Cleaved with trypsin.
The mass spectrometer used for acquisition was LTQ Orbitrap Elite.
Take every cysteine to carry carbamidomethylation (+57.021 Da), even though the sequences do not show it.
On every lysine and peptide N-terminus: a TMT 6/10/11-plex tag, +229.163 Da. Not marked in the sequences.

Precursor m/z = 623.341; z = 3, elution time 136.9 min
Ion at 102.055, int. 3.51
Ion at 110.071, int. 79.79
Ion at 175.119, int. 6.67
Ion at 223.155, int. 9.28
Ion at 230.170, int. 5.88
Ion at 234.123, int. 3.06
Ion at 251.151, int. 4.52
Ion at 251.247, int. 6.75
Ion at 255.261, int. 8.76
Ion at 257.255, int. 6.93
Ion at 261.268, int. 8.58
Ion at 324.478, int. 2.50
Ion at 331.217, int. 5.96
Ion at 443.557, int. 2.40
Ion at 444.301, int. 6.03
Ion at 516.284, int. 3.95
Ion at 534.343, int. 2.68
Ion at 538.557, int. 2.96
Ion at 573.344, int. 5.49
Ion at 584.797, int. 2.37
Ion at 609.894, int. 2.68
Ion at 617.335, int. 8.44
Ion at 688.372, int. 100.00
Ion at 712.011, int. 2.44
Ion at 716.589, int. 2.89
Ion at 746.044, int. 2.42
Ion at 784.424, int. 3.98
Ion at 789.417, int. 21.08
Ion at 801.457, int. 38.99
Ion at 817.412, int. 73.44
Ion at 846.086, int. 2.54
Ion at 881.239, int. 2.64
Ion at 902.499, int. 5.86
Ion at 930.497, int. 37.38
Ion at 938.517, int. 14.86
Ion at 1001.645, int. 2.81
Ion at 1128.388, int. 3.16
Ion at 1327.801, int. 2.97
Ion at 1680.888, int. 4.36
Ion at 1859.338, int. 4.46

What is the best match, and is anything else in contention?
* TLEDELHIATNNLR (prob. 99%)

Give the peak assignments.
688.372 -> b4 | 110.071 -> immonium H | 817.412 -> b5 | 801.457 -> y7 | 930.497 -> b6 | 789.417 -> a5 | 938.517 -> y8 | 223.155 -> int LH-CO | 617.335 -> y5 | 175.119 -> y1 | 444.301 -> b2 | 331.217 -> b1 | 230.170 -> cleaved tag | 902.499 -> a6 | 573.344 -> b3 | 251.151 -> int LH | 784.424 -> y7-NH3 | 516.284 -> y4 | 102.055 -> immonium E

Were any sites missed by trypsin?
No site was missed.